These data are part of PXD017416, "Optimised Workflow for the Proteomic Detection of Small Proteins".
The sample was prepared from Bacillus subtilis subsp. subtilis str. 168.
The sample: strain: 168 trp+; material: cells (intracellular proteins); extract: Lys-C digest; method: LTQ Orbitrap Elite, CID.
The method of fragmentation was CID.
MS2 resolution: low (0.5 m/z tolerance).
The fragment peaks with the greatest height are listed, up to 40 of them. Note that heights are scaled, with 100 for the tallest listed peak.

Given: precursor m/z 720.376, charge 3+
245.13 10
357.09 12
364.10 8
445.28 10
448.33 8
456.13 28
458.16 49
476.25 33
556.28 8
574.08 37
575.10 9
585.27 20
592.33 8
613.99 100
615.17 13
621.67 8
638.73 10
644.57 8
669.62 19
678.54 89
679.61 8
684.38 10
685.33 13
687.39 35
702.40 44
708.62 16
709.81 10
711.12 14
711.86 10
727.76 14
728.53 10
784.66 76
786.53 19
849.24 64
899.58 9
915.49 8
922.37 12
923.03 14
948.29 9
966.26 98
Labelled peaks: 899.58: y9; 585.27: y11++ +NR; 613.99: y12++ +G; 678.54: y13++ +E; 727.76: y14++ +V; 784.66: y15++ +I; 849.24: y16++ +E; 922.37: y17++ +F; 966.26: y18++ +S; 644.57: y18+++; 592.33: b5; 445.28: b4-H2O; 687.39: b6-H2O; 786.53: b7-H2O; 915.49: b8-H2O; 621.67: b11-H2O++
Best hit: EVSFEIVEGNRGPQASNVVK
Reliability: 0.90
Theoretical neutral mass: 2158.1018 Da
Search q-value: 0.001
Species: Bacillus subtilis
Observed mass: 2158.106 Da
Peptide ends: one end was not made by the enzyme
Residues the ladder does not order: E1-V2, N10-R11, G12-K20